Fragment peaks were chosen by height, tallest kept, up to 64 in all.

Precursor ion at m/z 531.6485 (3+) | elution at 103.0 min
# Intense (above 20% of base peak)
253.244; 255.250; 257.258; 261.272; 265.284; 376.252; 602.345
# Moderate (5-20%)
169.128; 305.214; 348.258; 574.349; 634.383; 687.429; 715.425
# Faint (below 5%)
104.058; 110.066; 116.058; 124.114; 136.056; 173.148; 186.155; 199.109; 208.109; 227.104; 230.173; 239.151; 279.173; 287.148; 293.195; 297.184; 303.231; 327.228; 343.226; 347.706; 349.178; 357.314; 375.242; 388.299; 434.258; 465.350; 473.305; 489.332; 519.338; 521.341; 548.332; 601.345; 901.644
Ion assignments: y3 +NS[Dehydrated]K[TMTpro] (634.383), b1 +[TMTpro]-A (376.252), b2 +P (473.305), b3 +E (602.345), b4 +I (715.425), a1 (348.258), a3 (574.349), whole tag (305.214)
Top hit: [TMTpro]-APEIMLNS[Dehydrated]K[TMTpro]
Confidence: fairly high
Theoretical neutral mass: 1591.9253 Da; Precursor mass error: -1.0 ppm; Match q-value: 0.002; Measured neutral mass: 1591.924 Da; Order not fixed by the main ion series: M5-L6, N7-K9

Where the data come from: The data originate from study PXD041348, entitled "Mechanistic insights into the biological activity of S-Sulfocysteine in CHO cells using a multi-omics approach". Origin (species): Cricetulus griseus. Conditions of this sample: run type: fraction series; strain: CHO-K1 GS; material: cells; extract: tryptic peptides, high pH reversed-phase fraction; fraction: fraction 3. Cleaved with trypsin. Note that the instrument was timsTOF Pro.